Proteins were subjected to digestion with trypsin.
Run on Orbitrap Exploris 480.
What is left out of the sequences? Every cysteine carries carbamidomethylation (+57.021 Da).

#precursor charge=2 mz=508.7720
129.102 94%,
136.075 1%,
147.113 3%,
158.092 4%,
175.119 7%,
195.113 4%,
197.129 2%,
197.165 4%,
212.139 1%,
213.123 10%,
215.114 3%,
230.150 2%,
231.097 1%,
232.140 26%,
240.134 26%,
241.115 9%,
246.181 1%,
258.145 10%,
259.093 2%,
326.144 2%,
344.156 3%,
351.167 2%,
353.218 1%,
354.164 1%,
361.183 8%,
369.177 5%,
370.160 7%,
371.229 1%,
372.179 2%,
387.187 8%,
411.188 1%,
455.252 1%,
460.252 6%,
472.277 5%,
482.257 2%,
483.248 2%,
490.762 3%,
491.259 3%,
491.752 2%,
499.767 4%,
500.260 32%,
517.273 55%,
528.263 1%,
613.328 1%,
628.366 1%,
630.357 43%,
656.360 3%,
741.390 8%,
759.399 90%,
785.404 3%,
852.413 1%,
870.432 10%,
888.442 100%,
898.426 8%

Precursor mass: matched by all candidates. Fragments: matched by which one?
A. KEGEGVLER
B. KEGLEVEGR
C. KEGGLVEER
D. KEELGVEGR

Option D, KEELGVEGR. Matched b and y ions: 4 for A, 9 for B, 4 for C and 12 for D.

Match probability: 99%
Ions assigned: 888.442 [y8], 759.399 [y7], 517.273 [y5], 630.357 [y6], 500.260 [precursor-17^2], 232.140 [y2], 240.134 [b2-18], 870.432 [y8-18], 258.145 [b2], 241.115 [b2-17], 361.183 [y3], 741.390 [y7-18], 387.187 [b3], 175.119 [y1], 370.160 [b3-17], 460.252 [y4], 369.177 [b3-18], 499.767 [precursor-18^2], 158.092 [y1-17], 785.404 [b7], 344.156 [y3-17], 656.360 [b6], 215.114 [y2-17], 482.257 [b4-18], 259.093 [int(EE)], 483.248 [b4-17], 230.150 [a2], 372.179 [int(EEL)], 354.164 [int(EEL-18)], 628.366 [a6], 613.328 [y6-17], 231.097 [int(EE-28)]